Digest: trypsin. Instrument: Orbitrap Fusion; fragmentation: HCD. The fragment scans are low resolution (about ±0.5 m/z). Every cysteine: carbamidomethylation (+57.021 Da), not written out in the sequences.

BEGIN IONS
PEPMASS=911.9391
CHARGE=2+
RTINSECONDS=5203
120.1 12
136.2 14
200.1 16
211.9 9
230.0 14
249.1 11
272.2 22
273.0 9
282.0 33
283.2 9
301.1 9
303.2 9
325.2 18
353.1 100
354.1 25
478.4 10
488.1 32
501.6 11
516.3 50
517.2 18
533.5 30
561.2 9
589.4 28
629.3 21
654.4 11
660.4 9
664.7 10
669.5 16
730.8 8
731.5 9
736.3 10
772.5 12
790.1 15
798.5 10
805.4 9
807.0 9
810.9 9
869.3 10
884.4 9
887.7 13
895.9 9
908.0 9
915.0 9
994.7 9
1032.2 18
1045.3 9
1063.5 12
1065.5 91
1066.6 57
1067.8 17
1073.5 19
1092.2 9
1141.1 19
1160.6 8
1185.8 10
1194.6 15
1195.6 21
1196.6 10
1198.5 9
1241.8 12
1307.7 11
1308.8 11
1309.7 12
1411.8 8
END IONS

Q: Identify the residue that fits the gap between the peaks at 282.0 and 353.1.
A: The distance between the peaks is 71.1, which fits the residue mass of alanine (A), 71.0.

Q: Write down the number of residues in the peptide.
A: The peptide has 15 residues.

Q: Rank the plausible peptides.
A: (-17.03)-QAVAYLEPFMEEEKR
ID confidence: near certain
Competing matches: none close

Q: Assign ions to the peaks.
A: 120.1 -> imm(F), 136.2 -> imm(Y), 282.0 -> b3, 303.2 -> y2, 325.2 -> a4, 353.1 -> b4, 354.1 -> b4+i, 516.3 -> b5, 517.2 -> b5+i, 533.5 -> y8^2, 561.2 -> y4, 629.3 -> b6, 654.4 -> y10^2, 1065.5 -> y8, 1066.6 -> y8+i, 1194.6 -> y9, 1307.7 -> y10, 1308.8 -> y10+i